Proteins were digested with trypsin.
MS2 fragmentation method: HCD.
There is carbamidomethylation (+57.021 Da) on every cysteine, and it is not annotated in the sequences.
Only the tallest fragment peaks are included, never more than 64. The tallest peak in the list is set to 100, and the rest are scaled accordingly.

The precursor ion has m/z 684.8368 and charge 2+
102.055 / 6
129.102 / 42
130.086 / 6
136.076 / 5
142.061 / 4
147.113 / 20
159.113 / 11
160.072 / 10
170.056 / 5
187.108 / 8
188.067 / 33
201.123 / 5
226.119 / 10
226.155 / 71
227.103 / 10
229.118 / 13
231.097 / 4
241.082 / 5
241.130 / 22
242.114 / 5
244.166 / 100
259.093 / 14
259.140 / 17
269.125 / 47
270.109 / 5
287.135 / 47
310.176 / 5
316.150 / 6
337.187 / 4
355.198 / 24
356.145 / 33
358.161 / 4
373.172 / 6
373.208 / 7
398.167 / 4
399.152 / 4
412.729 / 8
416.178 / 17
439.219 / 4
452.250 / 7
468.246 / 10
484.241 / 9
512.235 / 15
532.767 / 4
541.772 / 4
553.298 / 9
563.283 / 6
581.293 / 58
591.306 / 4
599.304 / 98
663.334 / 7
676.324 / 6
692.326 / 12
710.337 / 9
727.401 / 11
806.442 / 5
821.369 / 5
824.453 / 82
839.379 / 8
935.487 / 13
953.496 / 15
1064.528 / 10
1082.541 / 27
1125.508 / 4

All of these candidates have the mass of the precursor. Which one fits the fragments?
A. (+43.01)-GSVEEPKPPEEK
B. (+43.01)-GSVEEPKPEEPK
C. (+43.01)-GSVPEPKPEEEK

B, namely (+43.01)-GSVEEPKPEEPK. b and y ion matches: 12 for A, 15 for B and 6 for C.

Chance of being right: 0.99
Annotated peaks:
immonium E	102.06
y1-H2O	129.10
y1-NH3	130.09
y1	147.11
int. SV-CO	159.11
a2	160.07
b2-H2O	170.06
int. SV	187.11
b2	188.07
int. VE-CO	201.12
y2-H2O	226.16
int. EP	227.10
int. VE	229.12
int. EE-CO	231.10
int. EE-H2O	241.08
y2	244.17
int. EE	259.09
a3	259.14
b3-H2O	269.13
b3	287.14
int. SVE	316.15
y3-H2O	355.20
int. EEP	356.15
int. VEE	358.16
y3	373.21
b4-H2O	398.17
y7++	412.73
b4	416.18
int. EPKP	452.25
y8-H2O++	468.25
y4-H2O	484.24
y9-H2O++	532.77
y9++	541.77
y5-H2O	581.29
y10++	591.31
y5	599.30
precursor-NH3++	676.32
y6	727.40
y7-H2O	806.44
y7	824.45
y8-H2O	935.49
y8	953.50
y9-H2O	1064.53
y9	1082.54
b10	1125.51